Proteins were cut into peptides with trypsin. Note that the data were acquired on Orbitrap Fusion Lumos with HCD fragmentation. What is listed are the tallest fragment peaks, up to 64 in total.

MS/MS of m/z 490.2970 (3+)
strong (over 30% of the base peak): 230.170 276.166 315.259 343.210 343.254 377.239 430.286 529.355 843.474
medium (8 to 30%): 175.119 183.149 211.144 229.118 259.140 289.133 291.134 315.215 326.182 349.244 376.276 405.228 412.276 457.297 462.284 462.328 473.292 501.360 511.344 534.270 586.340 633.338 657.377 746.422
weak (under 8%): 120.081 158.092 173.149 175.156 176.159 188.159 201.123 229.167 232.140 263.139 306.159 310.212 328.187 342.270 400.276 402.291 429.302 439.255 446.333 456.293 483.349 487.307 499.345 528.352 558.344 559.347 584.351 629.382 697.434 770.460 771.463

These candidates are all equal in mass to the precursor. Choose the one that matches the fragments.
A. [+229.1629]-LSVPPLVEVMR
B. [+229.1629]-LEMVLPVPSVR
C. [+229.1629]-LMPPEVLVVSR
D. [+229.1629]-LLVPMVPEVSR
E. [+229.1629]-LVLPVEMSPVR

[+229.1629]-LSVPPLVEVMR, candidate A. Matched fragment ions of the b and y series: 10 for A, 2 for B, 2 for C, 2 for D and 2 for E.

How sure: secure, 99%
Fragment assignments: 230.170 (tag ion) | 529.355 (b3+) | 343.254 (b1+) | 430.286 (b2+) | 315.259 (a1+) | 843.474 (y7+) | 175.119 (y1+) | 633.338 (y5+) | 501.360 (a3+) | 746.422 (y6+) | 534.270 (y4+) | 405.228 (y3+) | 289.133 (y2-NH3+) | 511.344 (b3-H2O+) | 412.276 (b2-H2O+) | 229.118 (internal VE) | 183.149 (internal PL-CO) | 211.144 (internal PL) | 158.092 (y1-NH3+) | 402.291 (a2+) | 201.123 (internal VE-CO) | 439.255 (internal PLVE) | 306.159 (y2+) | 328.187 (internal VEV) | 310.212 (internal PLV)